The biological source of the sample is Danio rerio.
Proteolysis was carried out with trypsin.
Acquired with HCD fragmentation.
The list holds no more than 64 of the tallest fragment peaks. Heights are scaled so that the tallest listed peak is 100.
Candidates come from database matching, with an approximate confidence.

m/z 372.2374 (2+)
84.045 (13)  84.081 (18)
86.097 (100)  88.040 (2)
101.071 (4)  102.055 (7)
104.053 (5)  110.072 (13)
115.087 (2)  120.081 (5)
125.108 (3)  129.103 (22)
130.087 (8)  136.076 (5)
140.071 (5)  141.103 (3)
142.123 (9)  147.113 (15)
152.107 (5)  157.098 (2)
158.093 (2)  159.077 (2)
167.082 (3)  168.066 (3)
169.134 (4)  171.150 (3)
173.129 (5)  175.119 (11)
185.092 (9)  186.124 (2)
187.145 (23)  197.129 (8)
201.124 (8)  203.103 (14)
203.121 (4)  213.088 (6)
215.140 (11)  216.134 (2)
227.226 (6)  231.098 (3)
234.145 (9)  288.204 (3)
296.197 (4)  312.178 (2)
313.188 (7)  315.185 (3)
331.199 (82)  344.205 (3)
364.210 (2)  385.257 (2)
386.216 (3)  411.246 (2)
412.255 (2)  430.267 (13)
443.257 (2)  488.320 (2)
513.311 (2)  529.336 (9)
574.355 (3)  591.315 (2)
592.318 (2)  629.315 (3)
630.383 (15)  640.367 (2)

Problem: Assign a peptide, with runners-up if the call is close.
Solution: LTVVPSK [0.99]

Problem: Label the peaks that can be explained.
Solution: 147.11 -> y1, 234.15 -> y2, 331.20 -> y3, 430.27 -> y4, 529.34 -> y5, 630.38 -> y6, 215.14 -> b2, 129.10 -> y1-H2O, 130.09 -> y1-NH3, 216.13 -> y2-H2O, 313.19 -> y3-H2O, 412.26 -> y4-H2O, 197.13 -> b2-H2O, 296.20 -> b3-H2O, 187.15 -> a2, 157.10 -> int. PS-CO, 167.08 -> int. PS-H2O, 173.13 -> int. TV-CO, 185.09 -> int. PS, 201.12 -> int. TV, 84.08 -> immonium K-NH3, 86.10 -> immonium L/I